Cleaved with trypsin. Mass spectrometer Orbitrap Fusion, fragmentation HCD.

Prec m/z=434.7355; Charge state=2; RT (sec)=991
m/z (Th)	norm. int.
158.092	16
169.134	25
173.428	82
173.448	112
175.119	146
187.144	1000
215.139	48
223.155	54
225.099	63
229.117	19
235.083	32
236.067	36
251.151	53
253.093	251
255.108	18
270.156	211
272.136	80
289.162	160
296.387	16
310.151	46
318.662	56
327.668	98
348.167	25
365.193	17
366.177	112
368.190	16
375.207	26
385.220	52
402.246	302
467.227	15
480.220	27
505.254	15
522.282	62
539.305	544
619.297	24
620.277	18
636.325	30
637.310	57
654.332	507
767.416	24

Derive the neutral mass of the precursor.
Neutral mass = 2 × (m/z − 1.00728) = 867.456 Da.

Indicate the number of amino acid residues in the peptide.
Residue count: 7.

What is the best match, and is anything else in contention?
TIDHINR (almost certain)

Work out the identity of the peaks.
175.119 y1 +R | 289.162 y2 +N | 402.246 y3 +I | 539.305 y4 +H | 270.156 y4^2 | 654.332 y5 +D | 327.668 y5^2 | 767.416 y6 +I | 215.139 b2 +TI | 467.227 b4 +DH | 158.092 y1-NH3 | 272.136 y2-NH3 | 385.220 y3-NH3 | 522.282 y4-NH3 | 636.325 y5-H2O | 637.310 y5-NH3 | 318.662 y5-H2O^2 | 375.207 y6-H2O^2 | 187.144 a2 | 223.155 internal HI-CO | 225.099 internal DH-CO | 229.117 internal ID | 251.151 internal HI | 253.093 internal DH | 365.193 internal HIN | 366.177 internal IDH | 480.220 internal DHIN